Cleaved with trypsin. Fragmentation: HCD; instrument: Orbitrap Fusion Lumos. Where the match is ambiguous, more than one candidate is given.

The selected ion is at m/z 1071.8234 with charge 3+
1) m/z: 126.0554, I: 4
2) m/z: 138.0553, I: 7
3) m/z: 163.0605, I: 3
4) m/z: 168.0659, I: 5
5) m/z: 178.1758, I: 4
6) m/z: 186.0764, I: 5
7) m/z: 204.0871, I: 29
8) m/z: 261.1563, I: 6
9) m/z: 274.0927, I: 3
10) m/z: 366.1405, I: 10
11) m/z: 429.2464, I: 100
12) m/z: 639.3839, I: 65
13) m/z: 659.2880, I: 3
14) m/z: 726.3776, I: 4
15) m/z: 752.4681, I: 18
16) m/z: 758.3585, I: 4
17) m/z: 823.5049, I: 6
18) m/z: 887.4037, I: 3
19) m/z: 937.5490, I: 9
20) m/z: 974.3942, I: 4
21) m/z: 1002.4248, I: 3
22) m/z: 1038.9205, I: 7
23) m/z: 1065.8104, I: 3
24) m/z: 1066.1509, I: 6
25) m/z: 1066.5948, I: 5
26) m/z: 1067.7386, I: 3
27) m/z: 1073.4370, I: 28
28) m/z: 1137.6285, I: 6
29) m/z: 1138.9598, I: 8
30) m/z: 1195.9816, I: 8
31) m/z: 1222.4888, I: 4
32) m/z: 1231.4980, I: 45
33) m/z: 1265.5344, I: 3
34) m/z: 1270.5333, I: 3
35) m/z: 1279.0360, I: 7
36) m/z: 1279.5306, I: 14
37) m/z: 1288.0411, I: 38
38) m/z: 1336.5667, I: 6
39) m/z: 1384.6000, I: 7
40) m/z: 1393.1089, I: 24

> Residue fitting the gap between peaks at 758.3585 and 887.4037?
The peaks are 129.0452 apart, matching glutamate (E) with residue mass 129.0426.

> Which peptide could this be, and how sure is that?
AEVTEEVEDGKEEDEEEEAENALPIPANK (high, 99%)

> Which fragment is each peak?
261.1563 y2, 429.2464 y4, 639.3839 y6, 752.4681 y7, 823.5049 y8, 937.5490 y9, 1066.5948 y10, 1137.6285 y11, 659.2880 b6, 758.3585 b7, 887.4037 b8, 1002.4248 b9, 974.3942 b17++, 1038.9205 b18++, 1138.9598 b20++, 1195.9816 b21++, 1231.4980 b22++, 1288.0411 b23++, 1336.5667 b24++, 1393.1089 b25++, 1222.4888 b22-H2O++, 1279.0360 b23-H2O++, 1279.5306 b23-NH3++, 1384.6000 b25-NH3++, 1065.8104 prec-H2O+++, 1066.1509 prec-NH3+++

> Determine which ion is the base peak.
Peak at m/z 429.2464, assigned y4: the last 4 residues (PANK), charge 1+.

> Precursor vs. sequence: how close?
We calculate m/z 1071.8196, so the error is +3.6 ppm.